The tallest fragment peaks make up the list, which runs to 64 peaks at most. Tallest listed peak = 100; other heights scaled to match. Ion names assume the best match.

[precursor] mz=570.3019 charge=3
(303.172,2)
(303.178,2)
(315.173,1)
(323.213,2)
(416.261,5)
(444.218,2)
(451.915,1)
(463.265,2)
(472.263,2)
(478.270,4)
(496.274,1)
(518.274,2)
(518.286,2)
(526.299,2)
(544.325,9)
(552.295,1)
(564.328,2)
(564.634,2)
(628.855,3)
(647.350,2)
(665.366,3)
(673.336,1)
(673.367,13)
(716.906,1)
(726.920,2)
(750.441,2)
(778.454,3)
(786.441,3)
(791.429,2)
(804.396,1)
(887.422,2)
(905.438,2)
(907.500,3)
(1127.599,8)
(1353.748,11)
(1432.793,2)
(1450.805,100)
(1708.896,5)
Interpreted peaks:
* 303.18 = y2 +QR
* 416.26 = y3 +L
* 544.33 = y4 +Q
* 673.37 = y5 +E
* 786.44 = y6 +L
* 628.86 = y11^2
* 1353.75 = y12 +P
* 1450.81 = y13 +P
* 1432.79 = y13-H2O
* 716.91 = y13-H2O^2
* 804.40 = b8-H2O
* 905.44 = b9-H2O
* 564.63 = parent-NH3^3
* 1708.90 = parent
Hits: {"EEPPKPGSTLEQLQR": "99%"}
Mods: none | Calculated monoisotopic mass: 1707.8792 Da | Precursor mass error: +2.8 ppm | Explained intensity: 75% | Bonds covered: 8 of 14 | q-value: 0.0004 | Order not shown by the fragments: K5-T9, Q14-R15

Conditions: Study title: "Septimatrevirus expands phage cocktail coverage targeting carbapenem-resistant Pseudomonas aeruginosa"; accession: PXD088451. Proteins were cut into peptides with trypsin. Instrument | timsTOF HT.